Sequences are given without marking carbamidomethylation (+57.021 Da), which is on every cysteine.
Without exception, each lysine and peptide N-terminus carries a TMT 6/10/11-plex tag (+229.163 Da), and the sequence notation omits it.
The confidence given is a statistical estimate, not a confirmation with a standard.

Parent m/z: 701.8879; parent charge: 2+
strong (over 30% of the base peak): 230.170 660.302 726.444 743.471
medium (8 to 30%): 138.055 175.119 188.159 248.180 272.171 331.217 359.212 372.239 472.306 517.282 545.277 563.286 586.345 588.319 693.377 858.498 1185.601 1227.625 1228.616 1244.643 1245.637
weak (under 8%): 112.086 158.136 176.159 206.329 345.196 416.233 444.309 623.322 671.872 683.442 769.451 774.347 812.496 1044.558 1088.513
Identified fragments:
- y1, 175.12
- y2, 272.17
- y4, 743.47
- y4 2+, 372.24
- y5, 858.50
- y7, 1044.56
- b1, 359.21
- b2, 416.23
- b3, 545.28
- b4, 660.30
- b5, 774.35
- y4-NH3, 726.44
- a1, 331.22
- a3, 517.28
- precursor-NH3 2+, 693.38
- internal NK-CO, 444.31
- internal NK, 472.31
- immonium R-NH3, 112.09
- whole tag, 230.17
First choice: EGEN[+0.9840]NKPR [0.99]
Theoretical neutral mass: 1401.7618 Da | Precursor error: -0.4 ppm | From protein: Chromobox protein homolog 5 (CBX5, P45973) | Location: 75-82

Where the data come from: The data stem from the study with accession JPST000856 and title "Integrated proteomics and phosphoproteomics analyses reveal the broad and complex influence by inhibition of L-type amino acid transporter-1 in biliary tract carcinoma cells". The sample originates from Homo sapiens. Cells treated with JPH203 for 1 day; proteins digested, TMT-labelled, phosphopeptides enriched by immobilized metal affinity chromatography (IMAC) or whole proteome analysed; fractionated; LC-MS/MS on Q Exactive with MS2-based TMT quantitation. Sample details: strain: KKU-213; material: biliary tract cancer cells; extract: whole proteome. The peptides result from digestion with trypsin. Tandem mass spectra were obtained on Q Exactive.